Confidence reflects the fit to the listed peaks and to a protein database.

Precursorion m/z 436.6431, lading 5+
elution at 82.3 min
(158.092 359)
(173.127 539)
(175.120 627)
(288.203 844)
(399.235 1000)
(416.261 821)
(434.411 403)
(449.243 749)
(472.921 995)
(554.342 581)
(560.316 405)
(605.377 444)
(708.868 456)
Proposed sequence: AKETIKVPDHPEALSFQIR, probable, 90%
Modified residues: none
Chemical formula: C98H159N27O29
Mass error: -0.3 ppm
Intensity explained: 71%
Cleavages seen: 6 of 18
From protein: Phosphatidylinositol 3,4,5-trisphosphate-dependent Rac exchanger 1 protein (Prex1, Q69ZK0)
Protein positions: 701-719
Taxon: Mus musculus
Neutral mass: 2178.179 Da
Peak annotations:
  175.120 y1 +R
  288.203 y2 +I
  416.261 y3 +Q
  560.316 b10++
  449.243 b12+++ +PE
  472.921 b13+++ +A
  158.092 y1-NH3
  399.235 y3-NH3

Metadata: Sample origin: Mus musculus. Proteins were subjected to digestion with trypsin. Note that the data were acquired on Orbitrap Exploris 480 with HCD fragmentation.